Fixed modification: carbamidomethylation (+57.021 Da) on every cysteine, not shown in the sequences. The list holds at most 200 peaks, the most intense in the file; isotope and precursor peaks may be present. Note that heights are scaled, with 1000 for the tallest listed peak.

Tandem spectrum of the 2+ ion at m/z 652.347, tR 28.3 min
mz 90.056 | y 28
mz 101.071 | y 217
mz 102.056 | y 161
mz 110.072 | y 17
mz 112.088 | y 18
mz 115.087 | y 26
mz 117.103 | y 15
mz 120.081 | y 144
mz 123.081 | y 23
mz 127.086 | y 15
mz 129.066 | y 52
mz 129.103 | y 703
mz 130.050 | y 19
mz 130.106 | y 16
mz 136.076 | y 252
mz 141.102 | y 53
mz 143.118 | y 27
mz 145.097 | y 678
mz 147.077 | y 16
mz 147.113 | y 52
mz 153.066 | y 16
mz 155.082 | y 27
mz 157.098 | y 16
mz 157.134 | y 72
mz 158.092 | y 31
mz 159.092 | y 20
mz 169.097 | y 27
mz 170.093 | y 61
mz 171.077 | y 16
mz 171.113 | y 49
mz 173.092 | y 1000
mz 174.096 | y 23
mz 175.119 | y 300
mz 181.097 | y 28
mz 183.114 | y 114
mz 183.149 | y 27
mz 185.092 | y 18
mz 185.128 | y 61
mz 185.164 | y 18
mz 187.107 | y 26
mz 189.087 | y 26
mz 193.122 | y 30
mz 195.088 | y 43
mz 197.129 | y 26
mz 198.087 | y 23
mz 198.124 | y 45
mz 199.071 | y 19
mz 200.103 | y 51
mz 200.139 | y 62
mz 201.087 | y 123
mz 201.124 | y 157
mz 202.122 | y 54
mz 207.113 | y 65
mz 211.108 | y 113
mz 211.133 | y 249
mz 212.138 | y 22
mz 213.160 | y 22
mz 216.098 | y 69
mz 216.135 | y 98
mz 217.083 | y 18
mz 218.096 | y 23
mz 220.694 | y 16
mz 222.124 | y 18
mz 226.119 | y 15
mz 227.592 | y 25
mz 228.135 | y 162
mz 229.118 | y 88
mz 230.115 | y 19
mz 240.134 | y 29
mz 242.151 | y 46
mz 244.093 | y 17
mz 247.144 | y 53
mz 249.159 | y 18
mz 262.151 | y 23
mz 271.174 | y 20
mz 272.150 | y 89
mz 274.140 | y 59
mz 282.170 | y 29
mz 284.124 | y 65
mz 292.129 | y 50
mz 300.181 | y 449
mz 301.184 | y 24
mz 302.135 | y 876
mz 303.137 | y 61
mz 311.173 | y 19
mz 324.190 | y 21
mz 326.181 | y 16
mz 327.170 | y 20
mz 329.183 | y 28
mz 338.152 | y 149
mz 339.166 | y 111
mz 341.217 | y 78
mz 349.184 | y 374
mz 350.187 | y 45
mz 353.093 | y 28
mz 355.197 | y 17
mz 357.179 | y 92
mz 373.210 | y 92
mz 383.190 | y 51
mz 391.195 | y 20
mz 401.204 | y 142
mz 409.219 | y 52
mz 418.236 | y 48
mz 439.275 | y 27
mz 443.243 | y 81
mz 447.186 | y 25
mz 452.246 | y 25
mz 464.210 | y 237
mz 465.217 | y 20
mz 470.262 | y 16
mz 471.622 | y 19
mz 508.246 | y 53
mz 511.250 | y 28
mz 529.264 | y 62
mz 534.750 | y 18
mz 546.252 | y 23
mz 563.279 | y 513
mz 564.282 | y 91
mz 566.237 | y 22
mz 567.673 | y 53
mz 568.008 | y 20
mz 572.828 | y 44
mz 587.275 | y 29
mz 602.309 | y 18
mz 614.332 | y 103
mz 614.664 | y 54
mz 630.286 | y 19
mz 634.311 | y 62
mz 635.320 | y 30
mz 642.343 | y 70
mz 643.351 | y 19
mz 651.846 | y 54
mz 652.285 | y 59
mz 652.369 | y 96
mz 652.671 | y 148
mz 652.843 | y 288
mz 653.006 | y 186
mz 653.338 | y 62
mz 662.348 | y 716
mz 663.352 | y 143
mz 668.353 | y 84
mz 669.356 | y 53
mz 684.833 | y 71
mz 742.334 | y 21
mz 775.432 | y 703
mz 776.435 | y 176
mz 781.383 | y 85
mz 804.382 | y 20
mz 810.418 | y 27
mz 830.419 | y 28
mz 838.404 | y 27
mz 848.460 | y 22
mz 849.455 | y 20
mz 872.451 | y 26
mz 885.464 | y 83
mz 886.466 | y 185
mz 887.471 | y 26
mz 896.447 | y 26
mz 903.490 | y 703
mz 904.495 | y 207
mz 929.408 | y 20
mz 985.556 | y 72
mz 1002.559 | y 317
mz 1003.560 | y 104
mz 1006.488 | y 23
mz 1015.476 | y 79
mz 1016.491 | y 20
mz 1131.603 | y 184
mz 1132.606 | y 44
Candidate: TAEVQLVVDSSR (confidence 99%)
Bonds covered: 10 of 11
Protein match: Sodium ABC transporter, permease protein (MXAN_6826, Q1CXD0)
Position in protein: 113-124
Taxon: Myxococcus xanthus
Precursor neutral mass: 1302.679 Da
Identified fragments: 101.071 (imm Q); 102.056 (imm E); 112.088 (imm R-NH3); 145.097 (a(2)); 155.082 (b(2)-H2O); 158.092 (y(1)-NH3); 173.092 (b(2)); 174.096 (b(2)+i); 175.119 (y(1)); 185.164 (internal LV-CO); 200.139 (internal VQ-CO); 201.087 (internal AE); 201.124 (internal EV-CO); 211.108 (internal EV-H2O); 213.160 (internal LV); 228.135 (internal VQ); 229.118 (internal EV); 242.151 (internal QL); 262.151 (y(2)); 274.140 (a(3)); 284.124 (b(3)-H2O); 302.135 (b(3)); 303.137 (b(3)+i); 339.166 (internal EVQ-H2O); 341.217 (internal VQL); 349.184 (y(3)); 350.187 (y(3)+i); 357.179 (internal EVQ); 373.210 (a(4)); 383.190 (b(4)-H2O); 401.204 (b(4)); 443.243 (y(8)-H2O^2); 447.186 (y(4)-NH3); 452.246 (y(8)^2); 464.210 (y(4)); 465.217 (y(4)+i); 470.262 (internal EVQL); 511.250 (b(5)-H2O); 529.264 (b(5)); 546.252 (y(5)-NH3); 563.279 (y(5)); 564.282 (y(5)+i); 642.343 (b(6)); 643.351 (b(6)+i); 662.348 (y(6)); 663.352 (y(6)+i); 775.432 (y(7)); 776.435 (y(7)+i); 886.466 (y(8)-NH3); 887.471 (y(8)-NH3+i); 903.490 (y(8)); 904.495 (y(8)+i); 1002.559 (y(9)); 1003.560 (y(9)+i); 1131.603 (y(10)); 1132.606 (y(10)+i)

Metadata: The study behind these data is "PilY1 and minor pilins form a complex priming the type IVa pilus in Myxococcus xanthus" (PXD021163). Source species: Myxococcus xanthus DK 1622. Sample details: strain: DK1622 derivative. The proteins underwent trypsin digestion. Which instrument? Q Exactive.